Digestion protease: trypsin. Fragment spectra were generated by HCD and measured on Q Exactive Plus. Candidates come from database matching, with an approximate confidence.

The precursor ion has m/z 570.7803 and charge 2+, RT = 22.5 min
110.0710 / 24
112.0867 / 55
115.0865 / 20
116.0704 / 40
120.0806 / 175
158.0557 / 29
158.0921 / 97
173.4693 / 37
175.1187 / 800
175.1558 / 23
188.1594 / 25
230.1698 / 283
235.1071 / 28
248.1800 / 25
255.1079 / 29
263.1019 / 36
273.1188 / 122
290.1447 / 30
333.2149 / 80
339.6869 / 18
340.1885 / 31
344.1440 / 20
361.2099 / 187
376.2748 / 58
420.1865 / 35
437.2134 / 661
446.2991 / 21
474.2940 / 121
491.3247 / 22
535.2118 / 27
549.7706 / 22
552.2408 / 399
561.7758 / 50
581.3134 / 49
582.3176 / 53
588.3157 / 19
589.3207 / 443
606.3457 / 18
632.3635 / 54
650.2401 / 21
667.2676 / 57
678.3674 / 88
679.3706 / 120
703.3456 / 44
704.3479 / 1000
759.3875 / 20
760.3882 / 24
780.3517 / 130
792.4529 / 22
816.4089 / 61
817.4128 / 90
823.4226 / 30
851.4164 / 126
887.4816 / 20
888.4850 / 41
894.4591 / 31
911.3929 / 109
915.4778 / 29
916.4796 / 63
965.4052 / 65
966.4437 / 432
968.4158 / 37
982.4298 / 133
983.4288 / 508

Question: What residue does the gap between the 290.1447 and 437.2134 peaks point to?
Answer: The spacing comes out at 147.0687. That corresponds to phenylalanine (F), residue mass 147.0684.

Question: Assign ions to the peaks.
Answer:
112.0867	immonium R-NH3
120.0806	immonium F
158.0921	y1-NH3
175.1187	y1
230.1698	cleaved tag
235.1071	internal-DF-CO
263.1019	internal-DF
273.1188	y2-NH3
290.1447	y2
333.2149	a1
344.1440	internal-LDD
361.2099	b1
420.1865	y3-NH3
437.2134	y3
446.2991	a2
474.2940	b2
535.2118	y4-NH3
552.2408	y4
561.7758	prec-H2O^2
589.3207	b3
650.2401	y5-NH3
667.2676	y5
704.3479	b4
780.3517	y6
823.4226	a5
851.4164	b5
966.4437	b6

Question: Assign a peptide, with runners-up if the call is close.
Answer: (tmt)-MLDDFDR (99%)
Probably mixed in: (tmt)-LWDDGVIPPAHTR (3+), giving y5 581.3134, y6 678.3674, b4 759.3875, b5 816.4089, b6 915.4778